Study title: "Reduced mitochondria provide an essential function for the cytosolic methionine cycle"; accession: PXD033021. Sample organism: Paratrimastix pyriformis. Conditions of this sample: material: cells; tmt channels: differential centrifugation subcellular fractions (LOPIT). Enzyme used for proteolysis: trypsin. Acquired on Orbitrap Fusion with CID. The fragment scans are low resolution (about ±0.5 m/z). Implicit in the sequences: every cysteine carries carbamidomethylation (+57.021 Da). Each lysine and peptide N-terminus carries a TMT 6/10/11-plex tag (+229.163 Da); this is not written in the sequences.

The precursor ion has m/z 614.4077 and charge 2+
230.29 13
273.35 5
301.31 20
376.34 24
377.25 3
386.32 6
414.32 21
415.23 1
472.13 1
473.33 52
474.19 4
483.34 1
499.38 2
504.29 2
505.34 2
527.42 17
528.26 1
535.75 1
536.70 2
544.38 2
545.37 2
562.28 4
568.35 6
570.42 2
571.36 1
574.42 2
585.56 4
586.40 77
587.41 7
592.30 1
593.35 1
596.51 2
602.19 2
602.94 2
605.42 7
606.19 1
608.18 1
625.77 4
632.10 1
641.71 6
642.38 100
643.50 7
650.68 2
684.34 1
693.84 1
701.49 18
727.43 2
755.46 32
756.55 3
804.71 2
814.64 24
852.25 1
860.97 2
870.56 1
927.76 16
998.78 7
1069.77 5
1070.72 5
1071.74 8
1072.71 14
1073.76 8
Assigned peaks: {"376.34": "y1 +K", "473.33": "y2 +P", "586.40": "y3 +L", "701.49": "y4 +D", "814.64": "y5 +L", "927.76": "y6 +I", "301.31": "b1 +A", "414.32": "b2 +I", "527.42": "b3 +L", "642.38": "b4 +D", "755.46": "b5 +L", "568.35": "y3-H2O", "273.35": "a1", "386.32": "a2", "605.42": "parent-H2O++", "377.25": "y1 isotope", "415.23": "b2 isotope", "474.19": "y2 isotope", "528.26": "b3 isotope", "587.41": "y3 isotope", "643.50": "b4 isotope", "756.55": "b5 isotope"}
Proposed sequence: AILDLPK
Estimated probability: 99%
Monoisotopic mass: 1226.8004 Da
Mass error: +0.4 ppm
Cleavages seen: 6 of 6
Protein match: Pseudouridine-5'-phosphate glycosidase (PAPYR_4163, A0ABQ8UQF5)
Residues: 162-168
Stretches of unproven order: none